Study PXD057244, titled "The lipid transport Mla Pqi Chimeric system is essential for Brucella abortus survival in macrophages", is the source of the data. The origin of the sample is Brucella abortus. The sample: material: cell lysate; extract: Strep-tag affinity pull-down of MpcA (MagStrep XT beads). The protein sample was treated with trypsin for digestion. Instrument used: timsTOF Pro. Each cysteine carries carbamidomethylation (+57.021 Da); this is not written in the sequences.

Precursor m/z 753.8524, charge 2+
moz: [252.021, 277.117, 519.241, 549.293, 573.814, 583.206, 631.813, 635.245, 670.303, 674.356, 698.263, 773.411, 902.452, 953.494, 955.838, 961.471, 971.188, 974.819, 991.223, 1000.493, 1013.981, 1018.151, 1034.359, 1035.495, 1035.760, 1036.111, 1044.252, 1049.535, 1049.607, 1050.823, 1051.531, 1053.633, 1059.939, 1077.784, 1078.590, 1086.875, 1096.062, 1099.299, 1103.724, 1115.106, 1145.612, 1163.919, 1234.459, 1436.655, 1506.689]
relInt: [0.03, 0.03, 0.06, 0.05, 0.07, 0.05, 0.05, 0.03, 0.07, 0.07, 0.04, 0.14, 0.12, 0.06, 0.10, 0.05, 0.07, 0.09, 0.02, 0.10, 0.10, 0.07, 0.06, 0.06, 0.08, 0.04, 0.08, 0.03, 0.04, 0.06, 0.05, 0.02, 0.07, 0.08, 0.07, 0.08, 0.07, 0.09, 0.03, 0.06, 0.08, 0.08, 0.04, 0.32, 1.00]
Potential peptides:
  APECFEVEEQLR (prob. 90%)
Formula: C64H99N17O23S
Mass error: +5.4 ppm
Explained intensity: 34%
Cleavages seen: 4 of 11
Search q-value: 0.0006
Protein match: MaeB, NADP-dependent malic enzyme (maeB, Q57DB2)
Location: 149-160
Species: Brucella abortus
Measured neutral mass: 1505.690 Da
Ions assigned:
y5 674.356
y6 773.411
y7 902.452
y8 1049.535
parent 1506.689